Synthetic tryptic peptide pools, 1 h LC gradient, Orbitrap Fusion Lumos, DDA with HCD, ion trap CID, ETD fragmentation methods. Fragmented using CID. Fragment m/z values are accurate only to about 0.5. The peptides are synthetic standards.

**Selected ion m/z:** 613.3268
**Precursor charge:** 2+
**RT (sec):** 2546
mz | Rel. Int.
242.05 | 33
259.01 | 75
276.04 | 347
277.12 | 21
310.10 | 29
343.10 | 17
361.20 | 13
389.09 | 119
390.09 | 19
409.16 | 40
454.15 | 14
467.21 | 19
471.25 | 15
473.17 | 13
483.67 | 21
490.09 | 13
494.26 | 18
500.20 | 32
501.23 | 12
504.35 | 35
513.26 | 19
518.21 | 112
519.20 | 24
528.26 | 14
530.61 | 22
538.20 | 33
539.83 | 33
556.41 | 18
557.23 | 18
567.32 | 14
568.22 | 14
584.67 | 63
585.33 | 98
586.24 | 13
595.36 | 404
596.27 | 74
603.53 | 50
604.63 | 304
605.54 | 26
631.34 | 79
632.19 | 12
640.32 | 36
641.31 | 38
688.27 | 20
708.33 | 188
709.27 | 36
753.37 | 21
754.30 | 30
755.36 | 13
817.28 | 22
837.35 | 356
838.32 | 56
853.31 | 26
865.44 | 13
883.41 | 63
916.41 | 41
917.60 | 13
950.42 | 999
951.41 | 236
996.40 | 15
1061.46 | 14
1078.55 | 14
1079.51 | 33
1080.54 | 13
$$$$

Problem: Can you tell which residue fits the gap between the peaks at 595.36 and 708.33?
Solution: Subtraction gives 112.97, which matches the residue mass of leucine or isoleucine (L/I) (113.08).

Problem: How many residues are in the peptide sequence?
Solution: 10 residues long.

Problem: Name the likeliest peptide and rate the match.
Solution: FQLEIGEVYK
ID confidence: high

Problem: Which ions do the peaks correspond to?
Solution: 950.42 = y8+, 595.36 = y5+, 837.35 = y7+, 276.04 = b2+, 604.63 = prec-H2O++, 951.41 = y8+ isotope, 708.33 = y6+, 389.09 = b3+, 518.21 = b4+, 631.34 = b5+, 259.01 = b2-NH3+, 596.27 = y5+ isotope, 838.32 = y7+ isotope, 916.41 = b8+, 409.16 = y3+, 709.27 = y6+ isotope, 1079.51 = b9+, 538.20 = y4+, 539.83 = y9++, 500.20 = b4-H2O+, 310.10 = y2+, 519.20 = b4+ isotope, 817.28 = b7+, 390.09 = b3+ isotope, 917.60 = b8+ isotope, 1080.54 = b9+ isotope, 632.19 = b5+ isotope

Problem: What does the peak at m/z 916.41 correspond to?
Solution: What appears at m/z 916.41 is b8+, namely the first 8 residues (FQLEIGEV), charge 1+.

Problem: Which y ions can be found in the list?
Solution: y2, y3, y4, y5, y6, y7, y8 and y9.

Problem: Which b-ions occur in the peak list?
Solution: b2, b3, b4, b5, b7, b8 and b9.

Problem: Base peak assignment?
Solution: The peak at m/z 950.42 belongs to y8+, i.e. the last 8 residues (LEIGEVYK), charge 1+.